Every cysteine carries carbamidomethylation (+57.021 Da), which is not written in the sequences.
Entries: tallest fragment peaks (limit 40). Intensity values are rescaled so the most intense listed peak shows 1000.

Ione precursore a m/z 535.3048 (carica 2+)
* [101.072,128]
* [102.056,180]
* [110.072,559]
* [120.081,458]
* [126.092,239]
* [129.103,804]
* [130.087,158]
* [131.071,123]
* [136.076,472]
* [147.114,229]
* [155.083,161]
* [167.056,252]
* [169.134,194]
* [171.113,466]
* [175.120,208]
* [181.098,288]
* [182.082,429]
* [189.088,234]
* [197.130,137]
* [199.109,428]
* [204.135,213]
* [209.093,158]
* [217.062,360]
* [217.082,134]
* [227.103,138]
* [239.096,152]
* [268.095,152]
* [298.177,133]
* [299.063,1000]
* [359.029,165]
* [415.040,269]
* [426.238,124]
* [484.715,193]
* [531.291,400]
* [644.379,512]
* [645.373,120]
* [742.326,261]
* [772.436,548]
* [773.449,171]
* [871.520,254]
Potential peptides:
* TPVQLSATPR - high
Elemental formula: C46H80N14O15
Mass error: +2.1 ppm
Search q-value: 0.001
Peak assignments:
* [101.072,128] imm(Q)
* [102.056,180] ?
* [110.072,559] ?
* [120.081,458] ?
* [126.092,239] ?
* [129.103,804] ?
* [130.087,158] ?
* [131.071,123] ?
* [136.076,472] ?
* [147.114,229] ?
* [155.083,161] ?
* [167.056,252] ?
* [169.134,194] ?
* [171.113,466] a2
* [175.120,208] y1
* [181.098,288] b2-18
* [182.082,429] ?
* [189.088,234] ?
* [197.130,137] ?
* [199.109,428] b2
* [204.135,213] ?
* [209.093,158] ?
* [217.062,360] ?
* [217.082,134] ?
* [227.103,138] ?
* [239.096,152] ?
* [268.095,152] ?
* [298.177,133] b3
* [299.063,1000] ?
* [359.029,165] ?
* [415.040,269] ?
* [426.238,124] b4
* [484.715,193] ?
* [531.291,400] y5
* [644.379,512] y6
* [645.373,120] y6 iso1
* [742.326,261] ?
* [772.436,548] y7
* [773.449,171] y7 iso1
* [871.520,254] ?

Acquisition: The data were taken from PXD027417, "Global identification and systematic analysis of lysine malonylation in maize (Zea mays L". The material is from Zea mays. Conditions of this sample: strain: Qingnong-11; material: young leaves; time: four-leaf stage; setting: greenhouse, 25 °C; extract: anti-malonyllysine antibody enrichment of tryptic peptides. The protein sample was treated with trypsin for digestion. Fragment spectra were generated by HCD and measured on Q Exactive Plus.